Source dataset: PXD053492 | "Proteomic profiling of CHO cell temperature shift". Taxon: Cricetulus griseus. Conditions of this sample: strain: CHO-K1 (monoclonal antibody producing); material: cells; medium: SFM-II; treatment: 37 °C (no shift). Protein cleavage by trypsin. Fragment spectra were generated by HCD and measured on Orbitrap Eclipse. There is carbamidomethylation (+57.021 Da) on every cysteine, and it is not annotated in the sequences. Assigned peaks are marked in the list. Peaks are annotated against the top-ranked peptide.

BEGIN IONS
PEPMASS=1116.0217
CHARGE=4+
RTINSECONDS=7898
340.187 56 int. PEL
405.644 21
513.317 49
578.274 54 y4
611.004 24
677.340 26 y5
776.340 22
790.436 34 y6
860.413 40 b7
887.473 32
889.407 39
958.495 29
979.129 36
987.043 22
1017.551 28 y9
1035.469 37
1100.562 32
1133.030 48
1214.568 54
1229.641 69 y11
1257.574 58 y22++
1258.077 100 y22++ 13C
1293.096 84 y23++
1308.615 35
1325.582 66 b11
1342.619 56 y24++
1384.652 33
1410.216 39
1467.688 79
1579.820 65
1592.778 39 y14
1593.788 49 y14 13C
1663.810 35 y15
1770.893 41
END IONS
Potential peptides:
- VVSCLDWSSQYPELLVASYNNNEEAPHEPDGVALVWNMK	fairly confident, 90%
Modifications: only the fixed ones | Chemical formula: C198H294N50O64S2 | Error: -3.4 ppm | Explained intensity: 52% | Bonds covered: 12 of 38